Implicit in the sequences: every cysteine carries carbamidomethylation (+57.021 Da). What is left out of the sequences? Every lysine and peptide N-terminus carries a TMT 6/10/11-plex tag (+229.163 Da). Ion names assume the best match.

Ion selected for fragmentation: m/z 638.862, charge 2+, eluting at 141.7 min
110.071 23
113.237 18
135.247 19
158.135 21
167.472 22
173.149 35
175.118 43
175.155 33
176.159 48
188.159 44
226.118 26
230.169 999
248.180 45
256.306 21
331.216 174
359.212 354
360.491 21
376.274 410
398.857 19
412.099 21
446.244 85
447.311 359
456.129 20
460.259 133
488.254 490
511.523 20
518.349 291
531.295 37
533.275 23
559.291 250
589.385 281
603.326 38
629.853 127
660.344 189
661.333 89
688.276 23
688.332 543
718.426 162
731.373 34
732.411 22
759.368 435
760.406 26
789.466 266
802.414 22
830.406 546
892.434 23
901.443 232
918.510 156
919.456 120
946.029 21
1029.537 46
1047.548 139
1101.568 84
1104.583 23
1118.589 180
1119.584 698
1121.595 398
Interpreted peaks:
y1+ 376.274
y2+ 447.311
y3+ 518.349
y4+ 589.385
y5+ 718.426
y6+ 789.466
y7+ 918.510
b1+ 359.212
b2+ 488.254
b3+ 559.291
b4+ 688.332
b5+ 759.368
b6+ 830.406
b7+ 901.443
a1+ 331.216
a2+ 460.259
a3+ 531.295
a5+ 731.373
a6+ 802.414
p-H2O++ 629.853
tag ion 230.169
Call: EEAEAAAK
Match confidence: secure
Molecular formula: C49[13C]8H95N11[15N]2O19 | Calculated mass: 1275.7076 Da | Explained intensity: 70% | Backbone bonds with an ion: 7 of 7 | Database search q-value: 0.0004 | Order taken from the database: none

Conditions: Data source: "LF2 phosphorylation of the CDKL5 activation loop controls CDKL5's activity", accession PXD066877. The sample was taken from Chlamydomonas reinhardtii. The sample: method: TMT 6-plex, Q Exactive Plus. Peptides were produced with trypsin as the protease. MS2 fragmentation method: HCD.